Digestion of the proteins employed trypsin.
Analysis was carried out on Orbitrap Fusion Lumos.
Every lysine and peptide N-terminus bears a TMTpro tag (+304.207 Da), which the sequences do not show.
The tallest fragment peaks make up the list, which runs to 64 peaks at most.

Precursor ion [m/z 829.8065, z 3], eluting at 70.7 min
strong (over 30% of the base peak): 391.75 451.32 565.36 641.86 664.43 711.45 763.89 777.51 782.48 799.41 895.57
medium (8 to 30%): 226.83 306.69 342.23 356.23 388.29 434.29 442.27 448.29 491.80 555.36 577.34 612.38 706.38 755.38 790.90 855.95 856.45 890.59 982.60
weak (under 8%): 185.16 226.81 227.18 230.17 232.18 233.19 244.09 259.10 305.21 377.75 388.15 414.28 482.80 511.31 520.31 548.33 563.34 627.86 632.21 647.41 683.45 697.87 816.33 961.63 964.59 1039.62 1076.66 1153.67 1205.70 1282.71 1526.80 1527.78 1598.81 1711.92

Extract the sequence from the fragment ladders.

Charge 3+ and m/z 829.8065 put the neutral mass of the precursor at 2486.398 Da.

Beginning at water plus a proton (19.018), read the y ions from the C-terminus:
y1 451.32: +432.30 = K(+304.21)
y2 565.36: +114.04 = N
y3 664.43: +99.07 = V
y4 777.51: +113.08 = L/I
y5 890.59: +113.08 = L/I
y6 961.63: +71.04 = A
y7 1076.66: +115.03 = D
y8 1205.70: +129.04 = E
From the final y ion to the full peptide (MH+): 1281.70 = an open gap

Start at 1.007 (a proton) and follow the b series from the N-terminus:
b1 442.27: +441.26 = H with the terminal +304.21
b2 555.36: +113.09 = L/I
b3 612.38: +57.02 = G
b4 711.45: +99.07 = V
b5 782.48: +71.03 = A
b6 895.57: +113.09 = L/I
b7 982.60: +87.03 = S
b8 1039.62: +57.02 = G
b9 1153.67: +114.05 = N
b10 1282.71: +129.04 = E

The matching peptide is HIGVAISGNEEDALLVNK; 2486.399 Da is its calculated mass. The mass differences alone cannot distinguish L from I.

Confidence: confident, 99%
Fragment assignments: {"451.32": "y(1)", "565.36": "y(2)", "664.43": "y(3)", "777.51": "y(4)", "890.59": "y(5)", "961.63": "y(6)", "1076.66": "y(7)", "1205.70": "y(8)", "442.27": "b(1)", "555.36": "b(2)", "612.38": "b(3)", "306.69": "b(3)++", "711.45": "b(4)", "356.23": "b(4)++", "782.48": "b(5)", "391.75": "b(5)++", "895.57": "b(6)", "448.29": "b(6)++", "982.60": "b(7)", "491.80": "b(7)++", "1039.62": "b(8)", "520.31": "b(8)++", "1153.67": "b(9)", "577.34": "b(9)++", "1282.71": "b(10)", "641.86": "b(10)++", "706.38": "b(11)++", "763.89": "b(12)++", "799.41": "b(13)++", "855.95": "b(14)++", "434.29": "y(1)-NH3", "548.33": "y(2)-NH3", "647.41": "y(3)-NH3", "964.59": "b(7)-H2O", "482.80": "b(7)-H2O++", "511.31": "b(8)-H2O++", "697.87": "b(11)-NH3++", "755.38": "b(12)-NH3++", "790.90": "b(13)-NH3++", "414.28": "a(1)", "683.45": "a(4)", "227.18": "internal LL", "244.09": "internal NE", "259.10": "internal SGN", "388.15": "internal SGNE", "305.21": "tag ion", "856.45": "b(14)++ iso1"}